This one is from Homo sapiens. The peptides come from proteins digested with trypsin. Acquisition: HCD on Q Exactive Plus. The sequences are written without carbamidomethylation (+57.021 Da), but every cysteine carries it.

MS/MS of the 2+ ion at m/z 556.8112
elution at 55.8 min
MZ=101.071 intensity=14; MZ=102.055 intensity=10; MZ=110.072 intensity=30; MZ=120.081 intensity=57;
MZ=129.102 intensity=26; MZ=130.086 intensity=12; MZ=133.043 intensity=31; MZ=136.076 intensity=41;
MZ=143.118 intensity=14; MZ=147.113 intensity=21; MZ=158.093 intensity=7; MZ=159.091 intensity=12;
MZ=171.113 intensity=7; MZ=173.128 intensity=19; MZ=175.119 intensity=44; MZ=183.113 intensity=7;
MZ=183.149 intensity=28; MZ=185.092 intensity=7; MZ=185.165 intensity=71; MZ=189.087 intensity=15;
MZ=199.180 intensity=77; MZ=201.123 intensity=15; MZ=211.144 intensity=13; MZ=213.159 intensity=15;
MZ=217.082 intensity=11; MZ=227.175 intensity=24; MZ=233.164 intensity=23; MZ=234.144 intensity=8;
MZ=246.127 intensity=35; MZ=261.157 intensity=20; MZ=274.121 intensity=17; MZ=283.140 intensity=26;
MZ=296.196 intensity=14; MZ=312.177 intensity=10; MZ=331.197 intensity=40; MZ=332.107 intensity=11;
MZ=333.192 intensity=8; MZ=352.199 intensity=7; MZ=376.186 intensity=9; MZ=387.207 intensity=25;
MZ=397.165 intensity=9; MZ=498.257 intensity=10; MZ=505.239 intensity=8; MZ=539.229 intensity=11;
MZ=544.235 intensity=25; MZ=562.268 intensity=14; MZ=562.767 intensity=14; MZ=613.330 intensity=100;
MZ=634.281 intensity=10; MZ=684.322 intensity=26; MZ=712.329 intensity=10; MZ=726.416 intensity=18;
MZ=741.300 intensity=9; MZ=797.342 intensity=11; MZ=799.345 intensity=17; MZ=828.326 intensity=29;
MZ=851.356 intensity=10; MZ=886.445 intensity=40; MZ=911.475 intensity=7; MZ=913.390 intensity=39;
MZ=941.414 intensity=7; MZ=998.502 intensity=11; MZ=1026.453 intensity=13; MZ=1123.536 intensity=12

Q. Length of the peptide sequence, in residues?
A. Residues: 10.

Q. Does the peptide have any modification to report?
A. Negative.

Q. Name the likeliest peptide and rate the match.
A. {"LICLPGQPSK": "firm, 99%"}

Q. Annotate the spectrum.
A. y1 (147.11), y2 (234.14), y3 (331.20), y6 (613.33), y7 (726.42), y8 (886.45), b2 (227.18), b3 (387.21), y1-H2O (129.10), y1-NH3 (130.09), a2 (199.18), int(PGQ) (283.14), imm(Q) (101.07), imm(C(cam)) (133.04)
Probable co-eluting peptide: HMQFPPMYEENSR/3 at m/z 555.91, with y1 (175.12), b3 (397.17), y4 (505.24), b4 (544.24), y5 (634.28), y6 (797.34)